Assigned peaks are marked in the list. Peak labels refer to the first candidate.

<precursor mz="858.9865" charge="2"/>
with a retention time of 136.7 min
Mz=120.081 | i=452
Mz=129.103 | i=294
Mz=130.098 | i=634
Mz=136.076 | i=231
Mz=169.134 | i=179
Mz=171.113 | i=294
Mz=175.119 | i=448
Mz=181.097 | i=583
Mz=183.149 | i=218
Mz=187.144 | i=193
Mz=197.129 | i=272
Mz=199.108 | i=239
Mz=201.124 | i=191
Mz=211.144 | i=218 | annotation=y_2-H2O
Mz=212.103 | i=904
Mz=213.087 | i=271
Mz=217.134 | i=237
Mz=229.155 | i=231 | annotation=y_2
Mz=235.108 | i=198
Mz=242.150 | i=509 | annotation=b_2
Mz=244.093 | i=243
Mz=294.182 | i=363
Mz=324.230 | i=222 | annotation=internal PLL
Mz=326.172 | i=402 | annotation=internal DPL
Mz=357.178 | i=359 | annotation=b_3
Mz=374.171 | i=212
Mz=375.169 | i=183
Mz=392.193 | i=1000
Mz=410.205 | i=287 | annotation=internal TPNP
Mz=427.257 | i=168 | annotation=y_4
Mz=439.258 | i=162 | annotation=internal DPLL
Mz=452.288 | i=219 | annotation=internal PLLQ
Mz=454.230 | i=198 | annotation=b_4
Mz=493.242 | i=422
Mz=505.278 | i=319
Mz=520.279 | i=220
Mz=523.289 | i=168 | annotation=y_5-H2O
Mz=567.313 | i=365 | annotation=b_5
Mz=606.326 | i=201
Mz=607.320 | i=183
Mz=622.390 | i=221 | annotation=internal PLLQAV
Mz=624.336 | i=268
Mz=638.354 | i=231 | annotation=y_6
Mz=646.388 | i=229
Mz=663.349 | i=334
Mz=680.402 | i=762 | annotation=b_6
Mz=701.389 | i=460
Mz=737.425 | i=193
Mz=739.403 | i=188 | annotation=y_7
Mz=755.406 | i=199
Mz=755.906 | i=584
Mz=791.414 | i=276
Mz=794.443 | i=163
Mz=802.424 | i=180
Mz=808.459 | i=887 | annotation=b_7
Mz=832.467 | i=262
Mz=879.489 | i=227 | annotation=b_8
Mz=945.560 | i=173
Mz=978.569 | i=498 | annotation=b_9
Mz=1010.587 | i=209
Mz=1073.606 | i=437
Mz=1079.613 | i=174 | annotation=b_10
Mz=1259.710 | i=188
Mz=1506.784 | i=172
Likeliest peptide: IQDPLLQAVTPNPTLP (prob. 99%)
Mods: none
Theoretical neutral mass: 1715.9458 Da
Error: +7.4 ppm
Matched intensity: 33%
Bonds covered: 11 of 15
Source protein: tRNA (guanine-N(7)-)-methyltransferase (Mettl1, Q9Z120)
Protein's organism: Mus musculus
Measured neutral mass: 1715.958 Da
Order taken from the database: I1-Q2, P11-N12, P13-T14, L15-P16

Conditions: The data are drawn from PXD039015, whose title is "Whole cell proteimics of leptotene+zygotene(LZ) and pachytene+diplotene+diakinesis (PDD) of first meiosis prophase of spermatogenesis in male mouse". Species: Mus musculus. Digestion enzyme: trypsin. MS/MS on Q Exactive Plus, fragmentation by HCD.